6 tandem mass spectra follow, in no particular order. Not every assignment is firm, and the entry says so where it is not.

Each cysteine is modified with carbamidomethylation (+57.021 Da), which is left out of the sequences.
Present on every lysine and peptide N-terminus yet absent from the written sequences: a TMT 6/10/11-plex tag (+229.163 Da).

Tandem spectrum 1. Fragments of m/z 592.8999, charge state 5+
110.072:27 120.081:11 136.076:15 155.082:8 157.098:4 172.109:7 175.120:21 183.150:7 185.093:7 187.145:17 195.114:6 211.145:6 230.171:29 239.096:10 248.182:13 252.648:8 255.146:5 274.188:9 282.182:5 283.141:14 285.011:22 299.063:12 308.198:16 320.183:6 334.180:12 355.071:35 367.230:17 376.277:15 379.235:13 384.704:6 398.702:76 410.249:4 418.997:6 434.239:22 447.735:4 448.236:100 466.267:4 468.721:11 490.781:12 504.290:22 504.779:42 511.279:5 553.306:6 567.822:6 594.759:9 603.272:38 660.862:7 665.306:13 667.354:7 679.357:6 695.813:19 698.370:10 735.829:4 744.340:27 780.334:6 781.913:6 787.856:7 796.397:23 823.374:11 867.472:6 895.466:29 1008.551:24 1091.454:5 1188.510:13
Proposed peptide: HHYEVIPPLASPGQPGDRN(deam)CTTQR, 0.90; alternatively HHYEVIPPLASPGQPGDRNCTTQ(deam)R, 0.05
Error: +2.3 ppm
Source protein: Proton-activated chloride channel (Pacc1, Q9D771)
Measured neutral mass: 2959.463 Da
Ions assigned for the leading candidate:
110.072 27 Imm-H
120.081 11 n/a
136.076 15 Imm-Y
155.082 8 int PG
157.098 4 int SP-28
172.109 7 n/a
175.120 21 y(1)
183.150 7 int IP-28
185.093 7 int SP
187.145 17 n/a
195.114 6 int PP
211.145 6 int IP
230.171 29 tag ion
239.096 10 n/a
248.182 13 n/a
252.648 8 b(2)^2
255.146 5 n/a
274.188 9 n/a
282.182 5 int PLA
283.141 14 int PGQ
285.011 22 n/a
299.063 12 n/a
308.198 16 int IPP
320.183 6 n/a
334.180 12 b(3)^2
355.071 35 n/a
367.230 17 b(1)
376.277 15 n/a
379.235 13 int PPLA
384.704 6 n/a
398.702 76 b(4)^2
410.249 4 n/a
418.997 6 n/a
434.239 22 n/a
447.735 4 n/a
448.236 100 b(5)^2
466.267 4 int PPLAS
468.721 11 y(7)^2
490.781 12 n/a
504.290 22 b(2)
504.779 42 b(6)^2
511.279 5 n/a
553.306 6 b(7)^2
567.822 6 n/a
594.759 9 y(10)-17^2
603.272 38 y(10)^2
660.862 7 n/a
665.306 13 y(5)
667.354 7 b(3)
679.357 6 n/a
695.813 19 y(12)^2
698.370 10 n/a
735.829 4 y(13)-17^2
744.340 27 y(13)^2
780.334 6 y(6)
781.913 6 n/a
787.856 7 y(14)^2
796.397 23 b(4)
823.374 11 y(15)^2
867.472 6 a(5)
895.466 29 b(5)
1008.551 24 b(6)
1091.454 5 y(9)-17
1188.510 13 y(10)-17

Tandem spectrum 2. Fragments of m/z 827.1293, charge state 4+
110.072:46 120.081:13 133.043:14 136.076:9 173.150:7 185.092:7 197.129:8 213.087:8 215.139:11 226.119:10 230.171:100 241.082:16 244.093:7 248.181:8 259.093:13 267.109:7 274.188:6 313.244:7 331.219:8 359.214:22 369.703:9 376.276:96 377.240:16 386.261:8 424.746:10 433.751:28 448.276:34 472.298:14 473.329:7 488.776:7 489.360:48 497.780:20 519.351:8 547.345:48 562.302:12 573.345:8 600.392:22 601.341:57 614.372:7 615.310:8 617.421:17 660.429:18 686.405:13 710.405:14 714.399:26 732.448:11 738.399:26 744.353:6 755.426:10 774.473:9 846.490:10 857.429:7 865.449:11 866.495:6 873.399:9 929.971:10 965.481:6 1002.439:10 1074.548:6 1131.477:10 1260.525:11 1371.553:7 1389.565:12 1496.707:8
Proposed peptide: FAVLNDSDKS(ph)DDEAS(ph)SCNDQLK, 0.20; alternatively FAVLNDSDKSDDEAS(ph)S(ph)CNDQLK, 0.15; alternatively FAVLNDS(ph)DKSDDEAS(ph)SCNDQLK, 0.15; alternatively FAVLNDS(ph)DKS(ph)DDEASSCNDQLK, 0.15
Measured neutral mass: 3304.488 Da
Ions assigned for the leading candidate:
110.072 46 n/a
120.081 13 Imm-F
133.043 14 Imm-C(cam)
136.076 9 n/a
173.150 7 n/a
185.092 7 n/a
197.129 8 n/a
213.087 8 n/a
215.139 11 n/a
226.119 10 n/a
230.171 100 tag ion
241.082 16 n/a
244.093 7 n/a
248.181 8 n/a
259.093 13 n/a
267.109 7 n/a
274.188 6 n/a
313.244 7 n/a
331.219 8 n/a
359.214 22 n/a
369.703 9 n/a
376.276 96 y(1)
377.240 16 b(1)
386.261 8 n/a
424.746 10 n/a
433.751 28 n/a
448.276 34 b(2)
472.298 14 n/a
473.329 7 n/a
488.776 7 n/a
489.360 48 y(2)
497.780 20 n/a
519.351 8 a(3)
547.345 48 b(3)
562.302 12 n/a
573.345 8 n/a
600.392 22 y(3)-17
601.341 57 n/a
614.372 7 n/a
615.310 8 n/a
617.421 17 y(3)
660.429 18 b(4)
686.405 13 n/a
710.405 14 n/a
714.399 26 n/a
732.448 11 y(4)
738.399 26 n/a
744.353 6 n/a
755.426 10 n/a
774.473 9 b(5)
846.490 10 y(5)
857.429 7 n/a
865.449 11 n/a
866.495 6 n/a
873.399 9 n/a
929.971 10 n/a
965.481 6 n/a
1002.439 10 n/a
1074.548 6 n/a
1131.477 10 n/a
1260.525 11 n/a
1371.553 7 n/a
1389.565 12 n/a
1496.707 8 n/a

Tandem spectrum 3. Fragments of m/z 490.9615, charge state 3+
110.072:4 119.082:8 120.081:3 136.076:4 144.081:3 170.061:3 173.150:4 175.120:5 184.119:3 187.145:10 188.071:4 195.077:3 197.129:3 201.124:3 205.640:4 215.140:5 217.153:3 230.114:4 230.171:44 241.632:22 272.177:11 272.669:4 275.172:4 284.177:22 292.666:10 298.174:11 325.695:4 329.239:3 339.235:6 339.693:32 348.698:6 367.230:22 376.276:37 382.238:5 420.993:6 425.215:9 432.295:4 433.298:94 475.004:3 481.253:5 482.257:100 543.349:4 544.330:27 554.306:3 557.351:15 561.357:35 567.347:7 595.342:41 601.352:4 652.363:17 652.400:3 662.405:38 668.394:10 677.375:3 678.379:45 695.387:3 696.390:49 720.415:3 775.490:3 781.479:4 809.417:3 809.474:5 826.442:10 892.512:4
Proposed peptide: HN(deam)LTITQGK, 0.99
Error: +1.3 ppm
Source protein: Insulin receptor (Insr, P15208)
Measured neutral mass: 1469.863 Da
Ions assigned:
110.072 4 Imm-H
119.082 8 n/a
120.081 3 n/a
136.076 4 n/a
144.081 3 n/a
170.061 3 n/a
173.150 4 n/a
175.120 5 n/a
184.119 3 b(1)^2
187.145 10 int LT-28
188.071 4 n/a
195.077 3 n/a
197.129 3 int LT-18
201.124 3 n/a
205.640 4 n/a
215.140 5 int LT
217.153 3 y(2)^2
230.114 4 int TQ
230.171 44 tag ion
241.632 22 b(2)^2
272.177 11 n/a
272.669 4 y(3)-17^2
275.172 4 n/a
284.177 22 n/a
292.666 10 n/a
298.174 11 b(3)^2
325.695 4 n/a
329.239 3 n/a
339.235 6 a(1)
339.693 32 b(4)-18^2
348.698 6 b(4)^2
367.230 22 b(1)
376.276 37 y(1)
382.238 5 n/a
420.993 6 n/a
425.215 9 n/a
432.295 4 n/a
433.298 94 y(2)
475.004 3 n/a
481.253 5 n/a
482.257 100 b(2)
543.349 4 y(3)-18
544.330 27 y(3)-17
554.306 3 n/a
557.351 15 n/a
561.357 35 y(3)
567.347 7 a(3)
595.342 41 b(3)
601.352 4 n/a
652.363 17 n/a
652.400 3 n/a
662.405 38 y(4)
668.394 10 a(4)
677.375 3 n/a
678.379 45 b(4)-18
695.387 3 n/a
696.390 49 b(4)
720.415 3 n/a
775.490 3 y(5)
781.479 4 a(5)
809.417 3 n/a
809.474 5 b(5)
826.442 10 n/a
892.512 4 b(6)-18

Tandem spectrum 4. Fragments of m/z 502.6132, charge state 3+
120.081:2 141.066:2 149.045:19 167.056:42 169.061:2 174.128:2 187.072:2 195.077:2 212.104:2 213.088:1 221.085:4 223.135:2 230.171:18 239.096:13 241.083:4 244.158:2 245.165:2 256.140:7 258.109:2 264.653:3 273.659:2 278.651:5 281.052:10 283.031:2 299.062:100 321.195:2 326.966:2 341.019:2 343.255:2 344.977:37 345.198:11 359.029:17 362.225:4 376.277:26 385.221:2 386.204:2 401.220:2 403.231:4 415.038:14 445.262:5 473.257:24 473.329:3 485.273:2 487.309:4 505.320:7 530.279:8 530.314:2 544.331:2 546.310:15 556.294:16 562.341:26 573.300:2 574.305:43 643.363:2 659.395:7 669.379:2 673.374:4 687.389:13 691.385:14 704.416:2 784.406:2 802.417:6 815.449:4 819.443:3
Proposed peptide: N(deam)QTLQEGEK, 0.98
Error: +2.6 ppm
Source protein: Vitamin K-dependent gamma-carboxylase (Ggcx, Q9QYC7)
Measured neutral mass: 1504.818 Da
Ions assigned:
120.081 2 n/a
141.066 2 n/a
149.045 19 n/a
167.056 42 n/a
169.061 2 n/a
174.128 2 n/a
187.072 2 n/a
195.077 2 n/a
212.104 2 n/a
213.088 1 n/a
221.085 4 n/a
223.135 2 n/a
230.171 18 tag ion
239.096 13 n/a
241.083 4 n/a
244.158 2 y(2)-18^2
245.165 2 n/a
256.140 7 n/a
258.109 2 n/a
264.653 3 n/a
273.659 2 n/a
278.651 5 n/a
281.052 10 n/a
283.031 2 n/a
299.062 100 n/a
321.195 2 n/a
326.966 2 n/a
341.019 2 n/a
343.255 2 n/a
344.977 37 n/a
345.198 11 b(1)
359.029 17 n/a
362.225 4 n/a
376.277 26 y(1)
385.221 2 n/a
386.204 2 n/a
401.220 2 y(5)-18^2
403.231 4 n/a
415.038 14 n/a
445.262 5 a(2)
473.257 24 b(2)
473.329 3 n/a
485.273 2 n/a
487.309 4 y(2)-18
505.320 7 y(2)
530.279 8 n/a
530.314 2 n/a
544.331 2 y(3)-18
546.310 15 a(3)
556.294 16 b(3)-18
562.341 26 y(3)
573.300 2 n/a
574.305 43 b(3)
643.363 2 n/a
659.395 7 a(4)
669.379 2 b(4)-18
673.374 4 y(4)-18
687.389 13 b(4)
691.385 14 y(4)
704.416 2 n/a
784.406 2 n/a
802.417 6 y(5)-17
815.449 4 b(5)
819.443 3 y(5)

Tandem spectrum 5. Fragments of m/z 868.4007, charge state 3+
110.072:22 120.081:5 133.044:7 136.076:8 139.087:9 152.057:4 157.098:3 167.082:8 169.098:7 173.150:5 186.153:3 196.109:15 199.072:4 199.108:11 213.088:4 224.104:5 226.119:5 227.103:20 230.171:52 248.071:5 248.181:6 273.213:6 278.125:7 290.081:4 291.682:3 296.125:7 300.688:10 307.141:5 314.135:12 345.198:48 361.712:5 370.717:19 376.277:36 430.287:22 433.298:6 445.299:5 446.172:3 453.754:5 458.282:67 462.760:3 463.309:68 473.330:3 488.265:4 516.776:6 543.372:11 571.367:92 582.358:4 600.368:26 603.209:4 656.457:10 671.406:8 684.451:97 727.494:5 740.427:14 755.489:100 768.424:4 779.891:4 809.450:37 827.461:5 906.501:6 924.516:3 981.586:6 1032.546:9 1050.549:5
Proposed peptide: DIILAPESCEGS(ph)PSS(ph)AHSK, 0.75; alternatively DIILAPES(ph)CEGSPSS(ph)AHSK, 0.25
Source protein: Lethal(2) giant larvae protein homolog 1 (Llgl1, Q80Y17)
Measured neutral mass: 2602.180 Da
Ions assigned for the leading candidate:
110.072 22 Imm-H
120.081 5 n/a
133.044 7 Imm-C(cam)
136.076 8 n/a
139.087 9 n/a
152.057 4 n/a
157.098 3 n/a
167.082 8 n/a
169.098 7 int AP
173.150 5 n/a
186.153 3 n/a
196.109 15 n/a
199.072 4 n/a
199.108 11 int PE-28
213.088 4 n/a
224.104 5 n/a
226.119 5 n/a
227.103 20 int PE
230.171 52 tag ion
248.071 5 int SC
248.181 6 n/a
273.213 6 n/a
278.125 7 n/a
290.081 4 int CE
291.682 3 y(3)-18^2
296.125 7 int PES-18
300.688 10 y(3)^2
307.141 5 n/a
314.135 12 int PES
345.198 48 b(1)
361.712 5 n/a
370.717 19 y(5)-98^2
376.277 36 y(1)
430.287 22 a(2)
433.298 6 n/a
445.299 5 y(2)-18
446.172 3 n/a
453.754 5 n/a
458.282 67 b(2)
462.760 3 y(7)-98^2
463.309 68 y(2)
473.330 3 n/a
488.265 4 n/a
516.776 6 n/a
543.372 11 a(3)
571.367 92 b(3)
582.358 4 y(3)-18
600.368 26 y(3)
603.209 4 int PESCE
656.457 10 a(4)
671.406 8 y(4)
684.451 97 b(4)
727.494 5 a(5)
740.427 14 y(5)-98
755.489 100 b(5)
768.424 4 n/a
779.891 4 n/a
809.450 37 n/a
827.461 5 y(6)-98
906.501 6 n/a
924.516 3 y(7)-98
981.586 6 b(7)
1032.546 9 n/a
1050.549 5 n/a

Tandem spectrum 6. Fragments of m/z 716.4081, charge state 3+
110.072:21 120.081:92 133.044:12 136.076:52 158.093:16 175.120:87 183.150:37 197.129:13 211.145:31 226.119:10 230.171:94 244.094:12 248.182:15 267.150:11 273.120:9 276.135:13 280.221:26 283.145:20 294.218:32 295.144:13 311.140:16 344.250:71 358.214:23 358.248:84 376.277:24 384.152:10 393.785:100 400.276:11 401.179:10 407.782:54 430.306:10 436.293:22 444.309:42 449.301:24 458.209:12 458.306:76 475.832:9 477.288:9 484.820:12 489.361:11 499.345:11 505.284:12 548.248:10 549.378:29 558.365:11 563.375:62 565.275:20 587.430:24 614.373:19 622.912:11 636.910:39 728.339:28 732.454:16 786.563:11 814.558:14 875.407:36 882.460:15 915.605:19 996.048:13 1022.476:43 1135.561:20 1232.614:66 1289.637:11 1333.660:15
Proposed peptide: KQVTPLFFYFQN(deam)R, 0.95
Error: +2.0 ppm
Source protein: Aminopeptidase N (Anpep, P97449)
Measured neutral mass: 2146.202 Da
Ions assigned:
110.072 21 n/a
120.081 92 Imm-F
133.044 12 n/a
136.076 52 Imm-Y
158.093 16 y(1)-17
175.120 87 y(1)
183.150 37 int PL-28
197.129 13 n/a
211.145 31 int PL
226.119 10 n/a
230.171 94 tag ion
244.094 12 int QN(deam)
248.182 15 n/a
267.150 11 int FF-28
273.120 9 y(2)-17
276.135 13 int FQ
280.221 26 n/a
283.145 20 int FY-28
294.218 32 b(1)^2
295.144 13 int FF
311.140 16 int FY
344.250 71 n/a
358.214 23 int PLF
358.248 84 b(2)^2
376.277 24 n/a
384.152 10 n/a
393.785 100 n/a
400.276 11 n/a
401.179 10 y(3)-17
407.782 54 b(3)^2
430.306 10 n/a
436.293 22 n/a
444.309 42 n/a
449.301 24 b(4)-18^2
458.209 12 int FFY
458.306 76 b(4)^2
475.832 9 n/a
477.288 9 n/a
484.820 12 n/a
489.361 11 n/a
499.345 11 n/a
505.284 12 int PLFF
548.248 10 y(4)-17
549.378 29 n/a
558.365 11 n/a
563.375 62 b(6)^2
565.275 20 y(4)
587.430 24 b(1)
614.373 19 n/a
622.912 11 n/a
636.910 39 b(7)^2
728.339 28 y(5)
732.454 16 n/a
786.563 11 a(3)
814.558 14 b(3)
875.407 36 y(6)
882.460 15 n/a
915.605 19 b(4)
996.048 13 n/a
1022.476 43 y(7)
1135.561 20 y(8)
1232.614 66 y(9)
1289.637 11 n/a
1333.660 15 y(10)

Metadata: The sample derives from Mus musculus. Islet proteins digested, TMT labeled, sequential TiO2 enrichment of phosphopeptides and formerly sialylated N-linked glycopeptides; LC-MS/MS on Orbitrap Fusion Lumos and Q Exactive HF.